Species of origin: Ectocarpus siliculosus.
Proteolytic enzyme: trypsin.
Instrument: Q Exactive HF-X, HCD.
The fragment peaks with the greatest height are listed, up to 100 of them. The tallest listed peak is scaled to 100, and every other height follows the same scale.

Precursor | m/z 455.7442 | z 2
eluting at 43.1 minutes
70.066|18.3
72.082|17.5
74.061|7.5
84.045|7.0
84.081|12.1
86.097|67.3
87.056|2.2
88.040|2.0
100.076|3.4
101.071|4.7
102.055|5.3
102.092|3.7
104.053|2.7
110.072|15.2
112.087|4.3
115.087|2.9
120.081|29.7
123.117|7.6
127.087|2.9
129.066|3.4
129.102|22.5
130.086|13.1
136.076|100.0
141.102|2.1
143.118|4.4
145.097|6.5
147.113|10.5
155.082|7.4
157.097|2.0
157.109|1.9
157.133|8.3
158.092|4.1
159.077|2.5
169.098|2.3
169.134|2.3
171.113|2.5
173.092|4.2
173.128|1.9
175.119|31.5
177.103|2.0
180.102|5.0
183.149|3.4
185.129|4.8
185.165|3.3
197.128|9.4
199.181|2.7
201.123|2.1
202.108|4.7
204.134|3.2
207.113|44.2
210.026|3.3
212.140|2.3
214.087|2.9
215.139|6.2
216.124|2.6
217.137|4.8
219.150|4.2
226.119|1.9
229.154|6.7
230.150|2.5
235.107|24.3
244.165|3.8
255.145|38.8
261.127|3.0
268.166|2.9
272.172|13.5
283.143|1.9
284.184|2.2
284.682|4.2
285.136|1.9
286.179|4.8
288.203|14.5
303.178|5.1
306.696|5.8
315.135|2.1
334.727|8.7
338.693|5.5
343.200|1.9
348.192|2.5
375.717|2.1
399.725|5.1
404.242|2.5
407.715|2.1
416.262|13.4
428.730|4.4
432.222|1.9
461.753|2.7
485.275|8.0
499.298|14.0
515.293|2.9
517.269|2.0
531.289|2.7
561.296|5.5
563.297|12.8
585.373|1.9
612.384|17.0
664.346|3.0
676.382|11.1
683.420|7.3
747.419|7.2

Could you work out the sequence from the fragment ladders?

The neutral mass of the precursor (m/z 455.7442, 2+) is 909.474 Da.

The y ions, taken from the C-terminus, build up from water plus a proton (19.018):
y1 175.119: +156.101 = R
y2 303.178: +128.059 = Q
y3 416.262: +113.084 = L/I
y4 563.297: +147.035 = M(+15.99)
y5 676.382: +113.085 = L/I
y6 747.419: +71.037 = A
Beyond the last y ion, up to the whole peptide (MH+): 163.06 = Y

b fragments, read from the N-terminus, starting with one proton (1.007):
b2 235.107: +234.100 = a gap that could be A + Y, or F + S, or H + P
b3 348.192: +113.085 = L/I

Record: peptide YALM[Oxidation]LQR, matched; mass 909.474 Da, calculated. Telling L from I takes more than these masses.

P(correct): 99%
Fragment ions: Q-NH3 immonium (84.045), L/I immonium (86.097), Q immonium (101.071), M immonium (104.053), R-NH3 immonium (112.087), Y immonium (136.076), y1-H2O (157.109), y1-NH3 (158.092), y1 (175.119), a2 (207.113), b2 (235.107), y2 (303.178), y5-CH4SO^2 (306.696), y5^2 (338.693), b3 (348.192), y3 (416.262), y4-CH4SO (499.298), y4 (563.297), y5-CH4SO (612.384), y5 (676.382), y6-CH4SO (683.420), y6 (747.419)